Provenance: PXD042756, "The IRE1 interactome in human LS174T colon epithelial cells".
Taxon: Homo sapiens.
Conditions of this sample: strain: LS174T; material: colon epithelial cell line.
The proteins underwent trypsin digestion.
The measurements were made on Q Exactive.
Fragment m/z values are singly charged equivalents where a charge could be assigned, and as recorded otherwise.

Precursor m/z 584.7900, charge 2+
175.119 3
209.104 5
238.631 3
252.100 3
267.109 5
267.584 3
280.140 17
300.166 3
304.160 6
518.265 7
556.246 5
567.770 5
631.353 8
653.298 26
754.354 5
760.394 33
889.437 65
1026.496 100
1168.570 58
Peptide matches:
1. AAHEELQQSR, probability 99%
PTMs: none
Molecular formula: C47H77N17O18
Monoisotopic mass: 1167.5632 Da
Precursor error: +1.9 ppm
Bonds covered: 6 of 9
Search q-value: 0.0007
Protein's organism: Homo sapiens
Measured neutral mass: 1167.565 Da
Termini: one end was not made by the enzyme
What each peak is: 175.12 y1, 518.27 y4, 631.35 y5, 760.39 y6, 889.44 y7, 1026.50 y8, 280.14 b3, 1168.57 prec, 209.10 int AH, 267.11 int HE